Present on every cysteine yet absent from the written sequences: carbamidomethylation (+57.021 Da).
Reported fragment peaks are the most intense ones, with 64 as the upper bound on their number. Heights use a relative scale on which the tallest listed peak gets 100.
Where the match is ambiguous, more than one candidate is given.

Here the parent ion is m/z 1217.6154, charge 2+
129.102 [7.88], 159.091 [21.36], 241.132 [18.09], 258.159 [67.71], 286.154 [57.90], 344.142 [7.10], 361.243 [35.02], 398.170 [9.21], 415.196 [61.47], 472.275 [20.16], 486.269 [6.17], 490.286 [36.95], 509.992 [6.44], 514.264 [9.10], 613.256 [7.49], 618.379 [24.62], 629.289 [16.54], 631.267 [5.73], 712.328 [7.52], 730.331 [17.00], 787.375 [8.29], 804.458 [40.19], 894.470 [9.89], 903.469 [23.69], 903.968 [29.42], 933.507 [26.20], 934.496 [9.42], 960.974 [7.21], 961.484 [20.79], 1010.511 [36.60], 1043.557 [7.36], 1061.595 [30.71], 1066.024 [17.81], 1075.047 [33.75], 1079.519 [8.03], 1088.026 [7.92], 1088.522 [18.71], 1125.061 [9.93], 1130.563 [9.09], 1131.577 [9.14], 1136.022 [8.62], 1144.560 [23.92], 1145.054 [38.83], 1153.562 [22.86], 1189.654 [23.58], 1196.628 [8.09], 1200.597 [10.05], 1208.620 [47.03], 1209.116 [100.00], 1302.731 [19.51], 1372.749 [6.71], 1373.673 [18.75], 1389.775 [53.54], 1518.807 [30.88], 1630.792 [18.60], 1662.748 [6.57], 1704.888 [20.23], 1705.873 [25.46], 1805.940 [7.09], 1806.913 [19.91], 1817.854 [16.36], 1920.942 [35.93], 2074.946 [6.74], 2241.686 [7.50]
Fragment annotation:
361.243  y(3)
490.286  y(4)
618.379  y(5)
804.458  y(6)
933.507  y(7)
1061.595  y(8)
1189.654  y(9)
1302.731  y(10)
1389.775  y(11)
1518.807  y(12)
1704.888  y(13)
1805.940  y(14)
903.469  y(14)^2
1920.942  y(15)
960.974  y(15)^2
1010.511  y(16)^2
1075.047  y(17)^2
286.154  b(2)
415.196  b(3)
514.264  b(4)
629.289  b(5)
730.331  b(6)
1088.026  b(17)^2
1144.560  b(18)^2
129.102  y(1)-H2O
472.275  y(4)-H2O
1372.749  y(11)-NH3
894.470  y(14)-H2O^2
1066.024  y(17)-H2O^2
712.328  b(6)-H2O
1079.519  b(17)-NH3^2
258.159  a(2)
486.269  a(4)
1208.620  precursor-H2O^2
1209.116  precursor-NH3^2
344.142  internal EVD
159.091  imm W
903.968  y(14)^2 13C
1088.522  b(17)^2 13C
1145.054  b(18)^2 13C
Sequence: WVEVDTWESLQKEWKETLK (confidence 99%)
Modifications: none
Matched intensity: 79%
Bonds covered: 17 of 18
Species: Homo sapiens

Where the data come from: Sample: Homo sapiens. Protein cleavage by trypsin. Fragmented by HCD.